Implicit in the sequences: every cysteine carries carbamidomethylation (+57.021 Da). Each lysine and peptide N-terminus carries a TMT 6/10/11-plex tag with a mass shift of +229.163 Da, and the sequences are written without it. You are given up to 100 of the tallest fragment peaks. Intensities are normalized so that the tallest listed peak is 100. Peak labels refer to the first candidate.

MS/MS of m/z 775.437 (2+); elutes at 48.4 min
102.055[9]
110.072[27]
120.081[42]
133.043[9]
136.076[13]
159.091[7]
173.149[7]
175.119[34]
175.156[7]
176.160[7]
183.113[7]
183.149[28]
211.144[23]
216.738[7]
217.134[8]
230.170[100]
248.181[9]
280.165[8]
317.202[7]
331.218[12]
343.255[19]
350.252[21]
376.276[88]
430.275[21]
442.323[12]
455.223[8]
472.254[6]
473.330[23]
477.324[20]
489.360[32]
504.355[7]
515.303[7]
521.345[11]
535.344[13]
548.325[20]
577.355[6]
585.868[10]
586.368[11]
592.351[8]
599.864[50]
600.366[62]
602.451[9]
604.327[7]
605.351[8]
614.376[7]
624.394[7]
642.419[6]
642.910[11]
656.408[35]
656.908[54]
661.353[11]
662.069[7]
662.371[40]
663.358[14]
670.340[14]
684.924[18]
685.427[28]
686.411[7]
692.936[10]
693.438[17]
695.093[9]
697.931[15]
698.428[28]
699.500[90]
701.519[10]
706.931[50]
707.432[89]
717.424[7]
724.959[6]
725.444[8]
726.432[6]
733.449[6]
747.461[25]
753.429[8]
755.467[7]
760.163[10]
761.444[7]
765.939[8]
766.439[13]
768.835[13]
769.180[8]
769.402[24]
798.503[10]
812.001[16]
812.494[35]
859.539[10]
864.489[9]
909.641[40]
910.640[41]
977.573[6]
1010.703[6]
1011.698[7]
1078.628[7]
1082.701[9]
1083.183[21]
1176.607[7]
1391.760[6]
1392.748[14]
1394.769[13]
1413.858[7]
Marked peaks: 175.119 (y1), 472.254 (y4), 331.218 (b1), 604.327 (b3), 717.424 (b4), 864.489 (b5), 977.573 (b6), 1078.628 (b7), 455.223 (y4-NH3), 766.439 (p-H2O 2+), 102.055 (immonium E), 120.081 (immonium F), 133.043 (immonium C(cam)), 230.170 (intact tag)
Proposed peptide: TLCLFLTPAER
Confidence: 90%
Chemical formula: C67[13C]4H117N16[15N]O19S
Theoretical neutral mass: 1548.8537 Da
Matched intensity: 15%
Measured neutral mass: 1548.859 Da
Order taken from the database: L2-C3, P8-E10
Probably mixed in: SQGKPIELTPLPLLK [z=3] - 376.276 (y1), 489.360 (y2), 602.451 (y3), 699.500 (y4), 859.539 (b4), 909.641 (y6)

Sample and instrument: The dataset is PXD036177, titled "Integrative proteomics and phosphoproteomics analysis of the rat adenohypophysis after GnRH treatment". Species sampled: Rattus norvegicus. Sample conditions: material: adenohypophysis; multiplexed conditions: negative control and GnRH (gonadorelin) treated. The sample was digested using trypsin. Instrument: Q Exactive HF (fragmentation by HCD).